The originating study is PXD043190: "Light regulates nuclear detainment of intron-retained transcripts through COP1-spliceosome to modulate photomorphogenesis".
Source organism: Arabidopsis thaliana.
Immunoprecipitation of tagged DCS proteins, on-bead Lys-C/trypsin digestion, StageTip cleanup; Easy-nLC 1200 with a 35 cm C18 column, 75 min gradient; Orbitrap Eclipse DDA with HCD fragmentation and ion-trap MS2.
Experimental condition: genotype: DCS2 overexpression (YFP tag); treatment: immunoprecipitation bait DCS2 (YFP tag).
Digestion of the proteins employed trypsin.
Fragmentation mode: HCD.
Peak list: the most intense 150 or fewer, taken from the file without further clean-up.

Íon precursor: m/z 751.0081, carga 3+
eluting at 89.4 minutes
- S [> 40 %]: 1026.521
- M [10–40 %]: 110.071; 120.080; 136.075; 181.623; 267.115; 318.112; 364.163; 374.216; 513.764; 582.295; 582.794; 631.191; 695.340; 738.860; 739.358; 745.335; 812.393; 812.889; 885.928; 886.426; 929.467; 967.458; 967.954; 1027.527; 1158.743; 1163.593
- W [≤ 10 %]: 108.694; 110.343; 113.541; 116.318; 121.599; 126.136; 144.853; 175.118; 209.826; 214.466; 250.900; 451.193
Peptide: ADMYFFSPEHPPLTEDAQR
Conf.: 0.99
Modifications: none
Theoretical neutral mass: 2250.0052 Da
Precursor error: -1.2 ppm
Matched intensity: 84%
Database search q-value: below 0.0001
Precursor neutral mass: 2250.002 Da
Annotated peaks: Imm-H (110.07), Imm-F (120.08), Imm-Y (136.08), y1 (175.12), b3 (318.11), internal PEH (364.16), y3 (374.22), internal SPEH (451.19), y9^2+ (513.76), y10^2+ (582.30), y10^2+ M+1 (582.79), y12^2+ (695.34), y13^2+ (738.86), y13^2+ M+1 (739.36), precursor-NH3^3+ (745.34), y14^2+ (812.39), y14^2+ M+1 (812.89), y15^2+ (885.93), y15^2+ M+1 (886.43), y8 (929.47), y16^2+ (967.46), y16^2+ M+1 (967.95), y9 (1026.52), y9 M+1 (1027.53), y10 (1163.59)